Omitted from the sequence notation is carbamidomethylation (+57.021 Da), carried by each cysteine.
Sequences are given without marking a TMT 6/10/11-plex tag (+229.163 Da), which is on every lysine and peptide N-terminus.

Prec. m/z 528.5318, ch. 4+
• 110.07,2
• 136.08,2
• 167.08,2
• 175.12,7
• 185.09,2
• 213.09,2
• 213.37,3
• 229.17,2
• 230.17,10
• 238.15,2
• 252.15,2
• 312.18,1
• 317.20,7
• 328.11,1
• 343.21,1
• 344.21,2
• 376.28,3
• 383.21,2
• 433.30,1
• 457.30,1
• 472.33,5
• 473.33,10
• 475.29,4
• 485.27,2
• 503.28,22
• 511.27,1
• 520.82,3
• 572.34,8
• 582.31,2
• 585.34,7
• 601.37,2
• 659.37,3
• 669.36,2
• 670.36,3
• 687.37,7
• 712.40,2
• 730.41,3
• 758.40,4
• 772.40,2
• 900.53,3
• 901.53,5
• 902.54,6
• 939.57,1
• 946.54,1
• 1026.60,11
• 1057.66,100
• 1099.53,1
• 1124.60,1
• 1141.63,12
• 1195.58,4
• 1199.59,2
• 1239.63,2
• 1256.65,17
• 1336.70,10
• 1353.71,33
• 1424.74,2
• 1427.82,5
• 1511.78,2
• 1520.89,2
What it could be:
1) SWPSAPDDSKAQAHR - 99%
Modifications: only the fixed ones; Share of listed intensity explained: 48%; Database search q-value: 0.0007; Protein: PDZ and LIM domain protein 4 (PDLIM4, P50479); Position in protein: 87-101; Organism: Homo sapiens; Order not fixed by the main ion series: none
What each peak is:
- 1353.71: y10
- 503.28: b2
- 1256.65: y9
- 1141.63: y8
- 1026.60: y7
- 230.17: intact tag
- 572.34: a3
- 687.37: b4
- 317.20: b1
- 175.12: y1
- 475.29: a2
- 758.40: b5
- 730.41: a5
- 659.37: a4
- 167.08: internal PS-H2O
- 110.07: H immonium
- 582.31: y5
- 383.21: y3
- 669.36: b4-H2O
- 1424.74: y11
- 485.27: b2-H2O
- 213.09: internal PD
- 1511.78: y12
- 1239.63: y9-NH3
- 772.40: internal PDDSK
- 185.09: internal PS
- 511.27: y4
- 939.57: y6
- 328.11: internal PDD
- 1124.60: y8-NH3
- 312.18: y2

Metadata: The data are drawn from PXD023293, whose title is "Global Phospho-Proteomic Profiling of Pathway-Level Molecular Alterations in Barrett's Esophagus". Species: Homo sapiens. Sample conditions: material: esophageal biopsy; multiplexed: Barrett's esophagus, paired adjacent normal and non-Barrett's control biopsies. Digested with trypsin. The instrument used was Q Exactive HF-X. Note that fragments of known charge are reported as if singly charged.